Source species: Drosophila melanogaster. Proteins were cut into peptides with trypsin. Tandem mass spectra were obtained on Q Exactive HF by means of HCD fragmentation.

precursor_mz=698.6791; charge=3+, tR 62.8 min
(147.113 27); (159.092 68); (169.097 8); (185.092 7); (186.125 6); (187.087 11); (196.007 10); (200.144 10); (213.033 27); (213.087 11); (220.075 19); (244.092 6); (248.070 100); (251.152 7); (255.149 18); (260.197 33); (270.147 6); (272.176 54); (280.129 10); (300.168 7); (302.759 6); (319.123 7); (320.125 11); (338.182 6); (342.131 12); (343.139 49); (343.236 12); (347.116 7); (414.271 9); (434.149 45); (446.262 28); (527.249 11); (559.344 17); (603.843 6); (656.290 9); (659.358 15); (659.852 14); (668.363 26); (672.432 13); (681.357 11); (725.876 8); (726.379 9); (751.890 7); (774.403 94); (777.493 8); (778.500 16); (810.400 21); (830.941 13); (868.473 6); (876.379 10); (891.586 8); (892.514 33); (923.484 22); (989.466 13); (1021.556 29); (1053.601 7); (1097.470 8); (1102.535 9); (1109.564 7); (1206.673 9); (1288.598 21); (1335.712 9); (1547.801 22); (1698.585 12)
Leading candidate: SC[Carbamidomethyl]WIPDEK[Carbamidomethyl]EGYLLGEIK
Est. probability: 0.90
Alternatives: none in contention
Theoretical neutral mass: 2093.0139 Da | Mass error: +0.7 ppm | Intensity explained: 66% | Bonds covered: 13 of 16 | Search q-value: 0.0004 | Neutral mass: 2093.015 Da
Matched peaks:
m/z 147.113: y1
m/z 159.092: imm. W
m/z 185.092: internal PD-28
m/z 213.087: internal PD
m/z 220.075: a2
m/z 248.070: b2
m/z 260.197: y2
m/z 272.176: internal WI-28
m/z 300.168: internal WI
m/z 319.123: internal C[Carbamidomethyl]W-28
m/z 342.131: internal PDE
m/z 347.116: internal C[Carbamidomethyl]W
m/z 434.149: b3
m/z 446.262: y4
m/z 527.249: internal PDEK[Carbamidomethyl]
m/z 559.344: y5
m/z 603.843: y10^2+
m/z 656.290: internal PDEK[Carbamidomethyl]E
m/z 659.358: y11-18^2+
m/z 659.852: y11-17^2+
m/z 668.363: y11^2+
m/z 672.432: y6
m/z 725.876: y12^2+
m/z 726.379: y12^2+ isotope
m/z 774.403: y13^2+
m/z 830.941: y14^2+
m/z 892.514: y8
m/z 1021.556: y9
m/z 1206.673: y10
m/z 1335.712: y11
m/z 1547.801: y13